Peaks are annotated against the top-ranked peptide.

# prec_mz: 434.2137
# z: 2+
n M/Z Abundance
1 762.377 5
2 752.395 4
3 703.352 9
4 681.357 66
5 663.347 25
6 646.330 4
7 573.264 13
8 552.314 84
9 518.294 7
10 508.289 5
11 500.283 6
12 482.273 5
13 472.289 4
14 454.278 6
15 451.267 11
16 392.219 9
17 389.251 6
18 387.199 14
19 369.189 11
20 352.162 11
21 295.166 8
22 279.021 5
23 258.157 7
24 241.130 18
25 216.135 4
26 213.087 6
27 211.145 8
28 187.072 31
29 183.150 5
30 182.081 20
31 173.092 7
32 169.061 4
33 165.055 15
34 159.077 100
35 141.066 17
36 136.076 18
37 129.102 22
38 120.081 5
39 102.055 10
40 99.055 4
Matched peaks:
182.081 y1+
295.166 y2+
451.267 y3+
552.314 y4+
681.357 y5+
752.395 y6+
187.072 b2+
573.264 b5+
663.347 y5-H2O+
169.061 b2-H2O+
159.077 a2+
258.157 int(TR)
369.189 int(ETR-H2O)
387.199 int(ETR)
500.283 int(ETRI)
102.055 imm. E
136.076 imm. Y
Leading candidate: DAETRIY
Probability correct: 0.99
Other candidates: none
Elemental formula: C37H58N10O14
Bonds covered: 6 of 6
From protein: UDP-glucuronosyltransferase (ugt-26, H2KYQ0)
Protein's organism: Caenorhabditis elegans
Neutral mass: 866.413 Da

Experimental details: Species: Caenorhabditis elegans. The protease here was chymotrypsin.